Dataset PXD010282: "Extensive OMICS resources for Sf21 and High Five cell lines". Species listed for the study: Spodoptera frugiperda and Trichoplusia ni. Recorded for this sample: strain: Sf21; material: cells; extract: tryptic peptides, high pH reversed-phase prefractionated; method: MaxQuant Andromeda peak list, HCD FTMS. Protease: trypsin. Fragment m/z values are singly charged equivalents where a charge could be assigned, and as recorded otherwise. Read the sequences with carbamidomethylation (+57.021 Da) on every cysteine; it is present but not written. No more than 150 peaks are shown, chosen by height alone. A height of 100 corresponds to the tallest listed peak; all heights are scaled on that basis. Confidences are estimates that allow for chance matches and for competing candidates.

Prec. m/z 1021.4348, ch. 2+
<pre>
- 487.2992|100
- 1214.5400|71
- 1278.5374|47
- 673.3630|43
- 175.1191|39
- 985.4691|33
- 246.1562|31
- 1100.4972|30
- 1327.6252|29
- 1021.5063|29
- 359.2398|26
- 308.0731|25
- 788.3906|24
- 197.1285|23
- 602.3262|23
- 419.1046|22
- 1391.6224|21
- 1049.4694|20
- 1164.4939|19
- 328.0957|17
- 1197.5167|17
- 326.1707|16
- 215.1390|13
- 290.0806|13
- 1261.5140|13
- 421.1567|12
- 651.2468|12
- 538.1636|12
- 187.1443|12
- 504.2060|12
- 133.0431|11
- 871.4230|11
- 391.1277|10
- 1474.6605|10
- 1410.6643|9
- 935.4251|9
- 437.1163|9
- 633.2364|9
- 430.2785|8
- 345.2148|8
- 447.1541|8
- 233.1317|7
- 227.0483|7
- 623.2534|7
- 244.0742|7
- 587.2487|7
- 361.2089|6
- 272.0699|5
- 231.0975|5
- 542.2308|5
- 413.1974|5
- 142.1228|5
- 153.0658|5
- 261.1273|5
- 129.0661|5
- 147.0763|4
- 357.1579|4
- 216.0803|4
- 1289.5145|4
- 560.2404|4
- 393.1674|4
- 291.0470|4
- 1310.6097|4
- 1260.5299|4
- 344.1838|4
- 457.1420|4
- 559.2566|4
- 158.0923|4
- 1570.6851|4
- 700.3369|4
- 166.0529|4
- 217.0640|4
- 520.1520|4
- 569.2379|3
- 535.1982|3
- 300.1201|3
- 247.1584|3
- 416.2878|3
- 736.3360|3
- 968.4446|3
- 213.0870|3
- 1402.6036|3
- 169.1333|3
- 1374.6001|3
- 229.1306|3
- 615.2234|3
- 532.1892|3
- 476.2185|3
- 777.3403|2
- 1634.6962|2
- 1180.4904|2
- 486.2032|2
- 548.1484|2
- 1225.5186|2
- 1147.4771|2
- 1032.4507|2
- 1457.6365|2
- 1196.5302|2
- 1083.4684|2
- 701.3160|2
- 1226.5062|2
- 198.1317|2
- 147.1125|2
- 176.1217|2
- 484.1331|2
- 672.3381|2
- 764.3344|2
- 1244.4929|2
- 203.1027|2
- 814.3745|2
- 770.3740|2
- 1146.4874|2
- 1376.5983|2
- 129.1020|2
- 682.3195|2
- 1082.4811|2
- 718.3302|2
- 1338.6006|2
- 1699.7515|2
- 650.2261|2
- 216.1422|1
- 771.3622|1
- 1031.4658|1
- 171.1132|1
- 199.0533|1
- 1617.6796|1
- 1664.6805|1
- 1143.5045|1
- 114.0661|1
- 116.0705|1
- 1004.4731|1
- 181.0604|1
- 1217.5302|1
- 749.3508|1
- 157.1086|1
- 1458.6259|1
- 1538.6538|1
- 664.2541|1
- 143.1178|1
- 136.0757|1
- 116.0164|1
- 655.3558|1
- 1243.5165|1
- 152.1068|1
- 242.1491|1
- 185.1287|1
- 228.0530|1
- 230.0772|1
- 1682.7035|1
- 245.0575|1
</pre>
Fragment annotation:
m/z 129.07: GA internal
m/z 133.04: imm(C(cam))
m/z 157.11: y(1)-H2O
m/z 158.09: y(1)-NH3
m/z 175.12: y(1)
m/z 176.12: y(1) iso1
m/z 185.13: AL internal
m/z 187.14: a(2)
m/z 197.13: b(2)-H2O
m/z 198.13: b(2)-H2O iso1
m/z 203.10: TE-CO internal
m/z 213.09: TE-H2O internal
m/z 215.14: b(2)
m/z 216.14: b(2) iso1
m/z 229.13: y(2)-NH3
m/z 230.08: ND internal
m/z 231.10: TE internal
m/z 233.13: M[+15.9949]I-CO internal
m/z 242.15: GAL internal
m/z 246.16: y(2)
m/z 247.16: y(2) iso1
m/z 261.13: M[+15.9949]I internal
m/z 272.07: EC-H2O internal
m/z 290.08: EC internal
m/z 308.07: CM[+15.9949] internal
m/z 326.17: b(3)-H2O
m/z 344.18: b(3)
m/z 359.24: y(3)
m/z 391.13: TEC internal
m/z 419.10: ECM[+15.9949]-H2O internal
m/z 421.16: CM[+15.9949]I internal
m/z 430.28: y(4)
m/z 437.12: ECM[+15.9949] internal
m/z 486.20: b(4)-H2O
m/z 487.30: y(5)
m/z 535.20: CM[+15.9949]IN internal
m/z 538.16: TECM[+15.9949] internal
m/z 587.25: b(5)-CH4SO
m/z 602.33: y(6)
m/z 623.25: a(5)
m/z 633.24: b(5)-H2O
m/z 651.25: b(5)
m/z 655.36: y(7)-H2O
m/z 673.36: y(7)
m/z 700.34: b(6)-CH4SO
m/z 736.34: a(6)
m/z 764.33: b(6)
m/z 770.37: y(8)-H2O
m/z 771.36: y(8)-NH3
m/z 788.39: y(8)
m/z 814.37: b(7)-CH4SO
m/z 871.42: y(9)-CH4SO
m/z 935.43: y(9)
m/z 985.47: y(10)-CH4SO
m/z 1031.47: y(10)-H2O
m/z 1032.45: y(10)-NH3
m/z 1049.47: y(10)
m/z 1100.50: y(11)-CH4SO
m/z 1146.49: y(11)-H2O
m/z 1147.48: y(11)-NH3
m/z 1164.49: y(11)
m/z 1214.54: y(12)-CH4SO
m/z 1260.53: y(12)-H2O
m/z 1261.51: y(12)-NH3
m/z 1278.54: y(12)
m/z 1327.63: y(13)-CH4SO
m/z 1374.60: y(13)-NH3
m/z 1391.62: y(13)
m/z 1474.66: y(14)-CH4SO
m/z 1538.65: y(14)
m/z 1634.70: y(15)-CH4SO
Match: ITECM[+15.9949]INDNM[+15.9949]DADGALAR, 99%
PTMs: oxidation on M5 and oxidation on M10
Precursor mass error: -0.0 ppm
Share of listed intensity explained: 76%
Backbone bonds with an ion: 16 of 17
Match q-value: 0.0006
Species: Spodoptera frugiperda
Residues the ladder does not order: I1-T2